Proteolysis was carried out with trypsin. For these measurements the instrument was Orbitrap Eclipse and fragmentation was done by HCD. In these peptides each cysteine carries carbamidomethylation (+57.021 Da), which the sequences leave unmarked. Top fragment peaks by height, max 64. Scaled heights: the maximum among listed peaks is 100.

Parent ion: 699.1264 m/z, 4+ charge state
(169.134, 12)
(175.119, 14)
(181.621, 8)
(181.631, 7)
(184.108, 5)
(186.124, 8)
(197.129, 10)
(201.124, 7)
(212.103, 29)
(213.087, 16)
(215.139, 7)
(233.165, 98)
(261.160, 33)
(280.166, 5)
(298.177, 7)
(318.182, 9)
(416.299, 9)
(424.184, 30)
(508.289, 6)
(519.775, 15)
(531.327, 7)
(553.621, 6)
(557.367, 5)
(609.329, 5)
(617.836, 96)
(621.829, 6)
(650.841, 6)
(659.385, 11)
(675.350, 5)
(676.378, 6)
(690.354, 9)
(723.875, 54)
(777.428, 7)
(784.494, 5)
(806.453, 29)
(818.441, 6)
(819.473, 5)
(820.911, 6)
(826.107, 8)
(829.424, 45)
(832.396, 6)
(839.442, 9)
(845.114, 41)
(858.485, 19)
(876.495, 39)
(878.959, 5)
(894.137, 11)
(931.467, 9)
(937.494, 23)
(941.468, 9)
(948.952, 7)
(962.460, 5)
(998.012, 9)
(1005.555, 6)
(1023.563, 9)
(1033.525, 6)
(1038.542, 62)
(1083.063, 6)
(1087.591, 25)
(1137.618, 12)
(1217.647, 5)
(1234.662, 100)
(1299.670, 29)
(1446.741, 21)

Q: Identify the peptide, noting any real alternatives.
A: IFGPTIVAHTVPNPDPVTMFQDIKR (confidence 0.99)

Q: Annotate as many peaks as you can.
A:
- 175.119: y1
- 416.299: y3
- 531.327: y4
- 659.385: y5
- 806.453: y6
- 937.494: y7
- 1038.542: y8
- 519.775: y8²⁺
- 1137.618: y9
- 1234.662: y10
- 617.836: y10²⁺
- 675.350: y11²⁺
- 1446.741: y12
- 723.875: y12²⁺
- 829.424: y14²⁺
- 878.959: y15²⁺
- 998.012: y17²⁺
- 1033.525: y18²⁺
- 1083.063: y19²⁺
- 826.107: y22³⁺
- 845.114: y23³⁺
- 894.137: y24³⁺
- 261.160: b2
- 318.182: b3
- 1217.647: y10-NH3
- 820.911: y14-NH3²⁺
- 233.165: a2
- 169.134: int. VP-CO
- 184.108: int. PN-CO
- 197.129: int. VP
- 201.124: int. TV
- 212.103: int. PN
- 213.087: int. PD
- 215.139: int. TI
- 280.166: int. TVP-H2O
- 298.177: int. TVP
- 424.184: int. PNPD

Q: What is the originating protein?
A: Rac GTPase-activating protein 1 (Racgap1, G3HX62), residues 500 to 524.

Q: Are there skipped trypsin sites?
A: Missed cleavage count: 1; located after K24.

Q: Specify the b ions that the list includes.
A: b2 and b3.

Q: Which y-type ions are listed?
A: y1, y3, y4, y5, y6, y7, y8, y9, y10, y11, y12, y14, y15, y17, y18, y19, y22, y23 and y24.